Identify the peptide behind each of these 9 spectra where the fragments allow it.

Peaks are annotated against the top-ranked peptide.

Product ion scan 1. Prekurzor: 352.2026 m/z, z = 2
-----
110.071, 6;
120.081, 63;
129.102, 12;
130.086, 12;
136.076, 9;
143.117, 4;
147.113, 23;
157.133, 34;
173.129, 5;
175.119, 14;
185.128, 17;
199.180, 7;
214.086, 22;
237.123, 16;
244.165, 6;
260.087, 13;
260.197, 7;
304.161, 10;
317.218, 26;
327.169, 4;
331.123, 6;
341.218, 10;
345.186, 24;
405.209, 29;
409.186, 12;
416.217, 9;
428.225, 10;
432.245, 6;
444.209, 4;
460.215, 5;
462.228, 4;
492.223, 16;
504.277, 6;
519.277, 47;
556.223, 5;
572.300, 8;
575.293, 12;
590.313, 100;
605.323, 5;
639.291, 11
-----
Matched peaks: 147.113 (y1+ +K), 260.197 (y2+ +L), 317.218 (y3+ +G), 432.245 (y4+ +D), 519.277 (y5+ +S), 590.313 (y6+ +A), 185.128 (b2+ +IA), 444.209 (b5+ +SDG), 129.102 (y1-H2O+), 130.086 (y1-NH3+), 572.300 (y6-H2O+), 157.133 (a2+), 244.165 (a3+), 416.217 (a5+), 260.087 (int. SDG), 331.123 (int. ASDG)
Peptide: IASDGLK (95%)
Modified residues: none; Share of listed intensity explained: 52%; Order taken from the database: none

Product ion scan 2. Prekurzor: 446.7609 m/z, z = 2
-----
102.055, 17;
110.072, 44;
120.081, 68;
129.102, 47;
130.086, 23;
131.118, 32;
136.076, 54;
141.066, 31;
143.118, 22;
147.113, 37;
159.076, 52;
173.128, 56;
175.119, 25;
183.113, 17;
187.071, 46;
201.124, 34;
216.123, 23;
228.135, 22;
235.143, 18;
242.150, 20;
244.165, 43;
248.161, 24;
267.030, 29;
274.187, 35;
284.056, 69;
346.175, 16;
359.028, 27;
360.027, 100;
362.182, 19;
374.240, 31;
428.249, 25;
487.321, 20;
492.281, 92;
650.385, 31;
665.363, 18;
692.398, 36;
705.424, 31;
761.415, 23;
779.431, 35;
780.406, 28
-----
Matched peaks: 147.113 (y1+ +K), 248.161 (y2+ +T), 492.281 (y4+ +PF), 692.398 (y6+ +SL), 779.431 (y7+ +S), 201.124 (b2+ +LS), 129.102 (y1-H2O+), 130.086 (y1-NH3+), 761.415 (y7-H2O+), 183.113 (b2-H2O+), 173.128 (a2+), 346.175 (int. PFT), 120.081 (imm(F))
Peptide: LSSLPFTK (90%)
Modified residues: none; Share of listed intensity explained: 36%; Order taken from the database: S3-L4, P5-F6

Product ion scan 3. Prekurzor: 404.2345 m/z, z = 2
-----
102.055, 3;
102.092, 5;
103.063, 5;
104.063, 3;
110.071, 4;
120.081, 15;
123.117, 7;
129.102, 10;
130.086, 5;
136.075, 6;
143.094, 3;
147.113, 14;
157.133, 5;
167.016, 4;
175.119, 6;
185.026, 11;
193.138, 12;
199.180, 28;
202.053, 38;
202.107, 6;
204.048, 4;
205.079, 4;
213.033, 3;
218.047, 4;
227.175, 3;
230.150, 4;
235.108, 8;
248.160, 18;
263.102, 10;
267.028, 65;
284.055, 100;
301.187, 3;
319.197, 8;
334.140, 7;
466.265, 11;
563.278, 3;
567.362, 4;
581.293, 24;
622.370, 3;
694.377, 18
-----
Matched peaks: 147.113 (y1+ +K), 248.160 (y2+ +T), 319.197 (y3+ +A), 466.265 (y4+ +F), 581.293 (y5+ +D), 694.377 (y6+ +I), 227.175 (b2+ +II), 129.102 (y1-H2O+), 130.086 (y1-NH3+), 230.150 (y2-H2O+), 301.187 (y3-H2O+), 563.278 (y5-H2O+), 199.180 (a2+), 334.140 (int. DFA), 120.081 (imm(F))
Peptide: IIDFATK (98%)
Modified residues: none; Share of listed intensity explained: 35%; Order taken from the database: none

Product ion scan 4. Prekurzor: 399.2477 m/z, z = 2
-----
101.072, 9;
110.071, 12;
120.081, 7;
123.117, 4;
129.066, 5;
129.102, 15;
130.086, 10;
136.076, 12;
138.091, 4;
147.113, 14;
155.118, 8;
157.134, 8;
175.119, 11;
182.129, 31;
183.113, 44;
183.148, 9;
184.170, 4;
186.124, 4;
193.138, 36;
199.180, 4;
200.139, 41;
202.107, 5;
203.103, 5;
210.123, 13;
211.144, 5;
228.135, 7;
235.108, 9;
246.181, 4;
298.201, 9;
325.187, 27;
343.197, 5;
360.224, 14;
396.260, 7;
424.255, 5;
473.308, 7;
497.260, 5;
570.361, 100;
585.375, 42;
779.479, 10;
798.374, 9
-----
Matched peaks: 147.113 (y1+ +K), 246.181 (y2+ +V), 360.224 (y3+ +N), 473.308 (y4+ +I), 570.361 (y5+ +P), 228.135 (b2+ +QV), 325.187 (b3+ +P), 129.102 (y1-H2O+), 130.086 (y1-NH3+), 343.197 (y3-NH3+), 210.123 (b2-H2O+), 101.072 (a1+), 200.139 (a2+), 183.148 (int. PI-CO), 211.144 (int. PI), 424.255 (int. VPIN)
Peptide: QVPINVK (85%); or another sequence or form (15%)
Modified residues: none; Share of listed intensity explained: 49%; Order taken from the database: Q1-V2

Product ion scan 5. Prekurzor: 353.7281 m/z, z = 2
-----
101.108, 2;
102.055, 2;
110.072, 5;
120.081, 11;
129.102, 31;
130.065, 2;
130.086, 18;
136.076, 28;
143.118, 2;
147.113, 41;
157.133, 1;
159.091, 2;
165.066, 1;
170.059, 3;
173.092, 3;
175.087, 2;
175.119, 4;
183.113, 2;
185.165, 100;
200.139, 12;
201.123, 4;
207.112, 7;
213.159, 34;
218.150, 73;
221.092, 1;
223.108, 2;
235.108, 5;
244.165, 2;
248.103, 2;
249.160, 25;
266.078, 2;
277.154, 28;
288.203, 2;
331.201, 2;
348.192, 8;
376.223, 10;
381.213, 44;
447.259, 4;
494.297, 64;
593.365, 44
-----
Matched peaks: none
Peptide: no confident match

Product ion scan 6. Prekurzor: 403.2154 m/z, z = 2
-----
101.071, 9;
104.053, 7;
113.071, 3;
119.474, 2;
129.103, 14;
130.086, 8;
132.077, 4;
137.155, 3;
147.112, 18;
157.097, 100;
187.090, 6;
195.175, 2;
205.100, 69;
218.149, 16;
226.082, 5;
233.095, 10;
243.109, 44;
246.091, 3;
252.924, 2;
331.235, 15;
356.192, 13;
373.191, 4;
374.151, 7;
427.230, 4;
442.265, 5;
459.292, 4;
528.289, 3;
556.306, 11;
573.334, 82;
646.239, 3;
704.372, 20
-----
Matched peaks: 147.112 (y1+ +K), 218.149 (y2+ +A), 331.235 (y3+ +I), 459.292 (y4+ +Q), 573.334 (y5+ +N), 704.372 (y6+ +M), 233.095 (b2+ +TM), 129.103 (y1-H2O+), 130.086 (y1-NH3+), 442.265 (y4-NH3+), 556.306 (y5-NH3+), 205.100 (a2+), 243.109 (int. NQ), 246.091 (int. MN), 356.192 (int. NQI), 374.151 (int. MNQ), 427.230 (int. NQIA), 101.071 (imm(Q)), 104.053 (imm(M))
Peptide: TMNQIAK (98%)
Modified residues: none; Share of listed intensity explained: 73%; Order taken from the database: none

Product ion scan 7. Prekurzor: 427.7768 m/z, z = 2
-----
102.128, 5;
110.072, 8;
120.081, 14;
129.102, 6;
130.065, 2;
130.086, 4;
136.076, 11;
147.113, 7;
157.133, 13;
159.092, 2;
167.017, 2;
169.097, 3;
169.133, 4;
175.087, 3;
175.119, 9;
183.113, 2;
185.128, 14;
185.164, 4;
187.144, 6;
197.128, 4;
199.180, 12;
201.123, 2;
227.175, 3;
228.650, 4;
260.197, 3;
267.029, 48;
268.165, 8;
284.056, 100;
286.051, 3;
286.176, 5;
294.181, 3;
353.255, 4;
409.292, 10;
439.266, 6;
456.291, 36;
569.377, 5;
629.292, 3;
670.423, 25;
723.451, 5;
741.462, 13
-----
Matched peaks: 175.119 (y1+ +R), 456.291 (y4+ +PAL), 228.650 (y4++), 569.377 (y5+ +I), 670.423 (y6+ +T), 741.462 (y7+ +A), 185.128 (b2+ +IA), 286.176 (b3+ +T), 439.266 (y4-NH3+), 723.451 (y7-H2O+), 268.165 (b3-H2O+), 157.133 (a2+)
Peptide: IATIPALR (90%)
Modified residues: none; Share of listed intensity explained: 34%; Order taken from the database: P5-L7

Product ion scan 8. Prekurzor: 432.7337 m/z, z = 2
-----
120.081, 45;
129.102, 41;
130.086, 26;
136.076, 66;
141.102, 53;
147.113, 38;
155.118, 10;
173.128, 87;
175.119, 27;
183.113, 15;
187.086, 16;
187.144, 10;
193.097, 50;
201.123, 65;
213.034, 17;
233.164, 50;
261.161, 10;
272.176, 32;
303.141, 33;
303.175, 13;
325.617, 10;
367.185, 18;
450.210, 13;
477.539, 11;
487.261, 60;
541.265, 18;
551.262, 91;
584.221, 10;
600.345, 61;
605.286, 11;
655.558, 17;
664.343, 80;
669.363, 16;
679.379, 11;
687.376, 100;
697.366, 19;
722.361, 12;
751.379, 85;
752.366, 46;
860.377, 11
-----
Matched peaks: 175.119 (y1+ +R), 303.175 (y2+ +Q), 450.210 (y3+ +M[Oxidation]), 551.262 (y4+ +T), 664.343 (y5+ +L), 751.379 (y6+ +S), 201.123 (b2+ +LS), 487.261 (y4-CH4SO+), 600.345 (y5-CH4SO+), 687.376 (y6-CH4SO+), 367.185 (y6-H2O++), 183.113 (b2-H2O+), 173.128 (a2+)
Peptide: LSLTM[Oxidation]QR (98%)
Modified residues: oxidation on M5; Share of listed intensity explained: 51%; Order taken from the database: none

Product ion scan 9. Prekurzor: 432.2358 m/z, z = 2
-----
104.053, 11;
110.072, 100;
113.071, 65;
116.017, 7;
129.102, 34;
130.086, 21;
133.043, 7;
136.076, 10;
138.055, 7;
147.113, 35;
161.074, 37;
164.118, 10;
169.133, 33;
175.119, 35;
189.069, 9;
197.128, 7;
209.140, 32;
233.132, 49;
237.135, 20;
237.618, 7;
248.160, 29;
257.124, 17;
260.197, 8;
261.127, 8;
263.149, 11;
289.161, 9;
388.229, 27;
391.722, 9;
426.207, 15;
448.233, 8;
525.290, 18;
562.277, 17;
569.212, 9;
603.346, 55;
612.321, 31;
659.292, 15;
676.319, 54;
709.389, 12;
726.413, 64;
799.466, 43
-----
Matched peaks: 147.113 (y1+ +K), 248.160 (y2+ +T), 603.346 (y6+), 261.127 (b2+ +M[Oxidation]L), 129.102 (y1-H2O+), 130.086 (y1-NH3+), 197.128 (b2-CH4SO+), 233.132 (a2+), 257.124 (int. GQA), 104.053 (imm(M))
Peptide: M[Oxidation]LGQAVTK (55%); or another sequence or form (45%)

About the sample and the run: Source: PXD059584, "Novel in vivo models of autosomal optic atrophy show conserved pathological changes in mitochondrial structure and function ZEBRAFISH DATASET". This one is from Danio rerio. Sample conditions: material: larval heads. Proteins were proteolysed with trypsin. Note that the instrument was Q Exactive. Note that fragments of known charge are reported as if singly charged.